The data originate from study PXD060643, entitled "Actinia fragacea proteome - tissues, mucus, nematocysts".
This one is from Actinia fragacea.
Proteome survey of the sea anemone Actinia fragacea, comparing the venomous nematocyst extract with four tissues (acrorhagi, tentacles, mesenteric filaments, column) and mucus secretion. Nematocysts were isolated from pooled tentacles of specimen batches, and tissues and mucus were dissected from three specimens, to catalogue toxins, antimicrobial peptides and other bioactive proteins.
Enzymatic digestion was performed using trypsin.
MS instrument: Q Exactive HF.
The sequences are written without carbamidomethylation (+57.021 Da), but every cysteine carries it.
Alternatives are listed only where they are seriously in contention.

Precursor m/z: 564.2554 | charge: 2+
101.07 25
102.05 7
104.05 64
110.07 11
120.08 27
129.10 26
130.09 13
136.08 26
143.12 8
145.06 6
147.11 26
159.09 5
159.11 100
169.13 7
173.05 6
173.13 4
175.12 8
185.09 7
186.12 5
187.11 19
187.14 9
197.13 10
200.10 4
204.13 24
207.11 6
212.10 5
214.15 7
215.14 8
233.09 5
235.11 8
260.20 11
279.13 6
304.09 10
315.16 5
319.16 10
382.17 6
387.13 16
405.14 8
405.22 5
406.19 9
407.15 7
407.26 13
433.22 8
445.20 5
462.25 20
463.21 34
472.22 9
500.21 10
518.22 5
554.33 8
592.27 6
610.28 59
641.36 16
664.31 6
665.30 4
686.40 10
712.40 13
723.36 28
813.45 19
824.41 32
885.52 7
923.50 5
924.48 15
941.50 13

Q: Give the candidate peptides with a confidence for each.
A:
- DGMTLFGSDGK - confident

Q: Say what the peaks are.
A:
104.05 → imm M
120.08 → imm F
129.10 → y1-H2O+
130.09 → y1-NH3+
145.06 → a2+
147.11 → y1+
173.05 → b2+
186.12 → y2-H2O+
187.11 → y2-NH3+
187.14 → internal TL-CO
197.13 → internal TL-H2O
204.13 → y2+
215.14 → internal TL
233.09 → internal MT
304.09 → b3+
319.16 → y3+
387.13 → b4-H2O+
405.14 → b4+
406.19 → y4+
407.15 → internal FGSD
445.20 → y5-H2O+
463.21 → y5+
500.21 → b5-H2O+
518.22 → b5+
592.27 → y6-H2O+
610.28 → y6+
665.30 → b6+
723.36 → y7+
824.41 → y8+

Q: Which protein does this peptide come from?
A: 10-formyltetrahydrofolate dehydrogenase (LOC116305890, A0A6P8IXC6, Actinia tenebrosa), residues 301 to 311.